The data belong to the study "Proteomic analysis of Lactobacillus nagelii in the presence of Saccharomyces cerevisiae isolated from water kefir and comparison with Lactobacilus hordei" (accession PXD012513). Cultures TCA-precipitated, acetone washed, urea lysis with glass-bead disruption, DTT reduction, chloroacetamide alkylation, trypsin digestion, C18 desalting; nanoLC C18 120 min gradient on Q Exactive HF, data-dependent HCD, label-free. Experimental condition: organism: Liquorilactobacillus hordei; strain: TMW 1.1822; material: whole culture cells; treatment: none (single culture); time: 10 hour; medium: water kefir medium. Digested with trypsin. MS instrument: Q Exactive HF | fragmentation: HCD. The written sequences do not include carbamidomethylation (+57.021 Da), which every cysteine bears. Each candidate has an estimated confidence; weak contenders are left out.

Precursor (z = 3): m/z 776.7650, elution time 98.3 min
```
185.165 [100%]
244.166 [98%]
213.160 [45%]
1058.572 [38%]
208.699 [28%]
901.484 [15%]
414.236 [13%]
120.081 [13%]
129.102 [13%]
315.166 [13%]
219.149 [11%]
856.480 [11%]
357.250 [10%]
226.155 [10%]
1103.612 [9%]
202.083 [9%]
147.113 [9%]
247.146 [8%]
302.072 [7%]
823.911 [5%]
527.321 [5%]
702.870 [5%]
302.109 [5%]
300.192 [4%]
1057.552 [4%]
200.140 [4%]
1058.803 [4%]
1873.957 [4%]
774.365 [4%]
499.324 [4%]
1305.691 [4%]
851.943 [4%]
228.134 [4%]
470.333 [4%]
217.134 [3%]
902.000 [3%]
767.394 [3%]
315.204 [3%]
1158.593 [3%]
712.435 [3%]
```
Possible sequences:
#1 VISNLVNEDLKNEYQVLIPK: high
Chemical formula: C105H174N26O33; Calculated mass: 2327.2737 Da; Precursor error: -0.2 ppm; Cleavages seen: 9 of 19; From protein: UDP-D-galactose--(Glucosyl)lipopolysaccharide-1, 6-D-galactosyltransferase (BSQ50_11845, A0A3S6R3E9); Species: Liquorilactobacillus nagelii; Measured neutral mass: 2327.273 Da
Assigned peaks:
147.11  y1
244.17  y2
357.25  y3
470.33  y4
1103.61  y9
901.48  y15++
1058.57  y18++
213.16  b2
300.19  b3
414.24  b4
527.32  b5
129.10  y1-H2O
226.16  y2-H2O
185.17  a2
499.32  a5
200.14  NL-CO internal
202.08  SN internal
228.13  NL internal
315.17  ISN internal